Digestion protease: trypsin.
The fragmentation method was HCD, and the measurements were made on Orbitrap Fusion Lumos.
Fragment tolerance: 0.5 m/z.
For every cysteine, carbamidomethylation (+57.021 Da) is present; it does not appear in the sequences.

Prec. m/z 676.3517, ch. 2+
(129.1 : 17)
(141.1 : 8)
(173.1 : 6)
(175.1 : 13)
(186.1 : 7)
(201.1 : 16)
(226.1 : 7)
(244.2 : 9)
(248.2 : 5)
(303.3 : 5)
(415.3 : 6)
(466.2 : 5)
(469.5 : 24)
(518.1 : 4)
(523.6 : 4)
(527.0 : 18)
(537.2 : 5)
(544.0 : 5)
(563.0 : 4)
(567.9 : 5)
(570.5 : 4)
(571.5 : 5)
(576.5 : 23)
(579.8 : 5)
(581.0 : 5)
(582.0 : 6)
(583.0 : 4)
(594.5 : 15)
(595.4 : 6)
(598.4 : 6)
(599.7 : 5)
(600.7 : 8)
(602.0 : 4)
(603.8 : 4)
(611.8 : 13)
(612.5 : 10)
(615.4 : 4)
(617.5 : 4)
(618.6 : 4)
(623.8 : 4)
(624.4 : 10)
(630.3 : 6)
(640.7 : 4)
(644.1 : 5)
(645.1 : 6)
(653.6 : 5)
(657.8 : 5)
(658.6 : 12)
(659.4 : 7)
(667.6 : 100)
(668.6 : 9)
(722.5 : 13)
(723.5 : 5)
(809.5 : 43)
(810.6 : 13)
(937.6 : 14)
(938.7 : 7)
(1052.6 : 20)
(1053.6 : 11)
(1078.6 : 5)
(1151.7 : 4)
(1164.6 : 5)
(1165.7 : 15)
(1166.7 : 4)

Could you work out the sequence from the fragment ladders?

At charge 2+, a precursor m/z of 676.3517 gives a neutral mass of 1350.689 Da.

y series, C-terminal end first, starting from the mass of water plus a proton (19.018):
y1 175.1: +156.1 = R
y2 303.3: +128.2 = K/Q
y3 466.2: +162.9 = Y
y(n) 594.5: +128.3 = a gap, perhaps K/Q, or A + G
y(n) 722.5: +128.0 = K/Q
y(n) 809.5: +87.0 = S
y(n) 937.6: +128.1 = K/Q
y(n) 1052.6: +115.0 = D
y(n) 1151.7: +99.1 = V
MH+ - last y ion: 200.0 = a gap, perhaps A + E, or L/I + S, or T + V

b series read N-terminus first; origin at a proton (1.007):
b2 201.1: +200.1 = a gap, perhaps A + E, or L/I + S, or T + V
b4 415.3: +214.2 = a gap, perhaps D + V, or L/I + T
b6 630.3: +215.0 = a gap, perhaps K/Q + S, or N + T

So far the sequence reads {200.1}VD(K/Q)S(K/Q){128.3}Y(K/Q)R, with masses in place of the unread parts.

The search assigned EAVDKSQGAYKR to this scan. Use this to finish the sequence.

EA accounts for the 200.1 gap (calc. 200.080).
GA accounts for the 128.3 gap (calc. 128.059).
The whole peptide comes to 1350.689 Da, against 1350.689 measured.

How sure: 0.99
Ion assignments: 175.1 (y1), 303.3 (y2), 466.2 (y3), 594.5 (y5), 722.5 (y6), 809.5 (y7), 937.6 (y8), 469.5 (y8 2+), 1052.6 (y9), 527.0 (y9 2+), 1151.7 (y10), 576.5 (y10 2+), 611.8 (y11 2+), 201.1 (b2), 415.3 (b4), 630.3 (b6), 173.1 (a2), 667.6 (precursor-H2O 2+), 595.4 (y5 isotope), 723.5 (y6 isotope), 810.6 (y7 isotope), 938.7 (y8 isotope), 1053.6 (y9 isotope)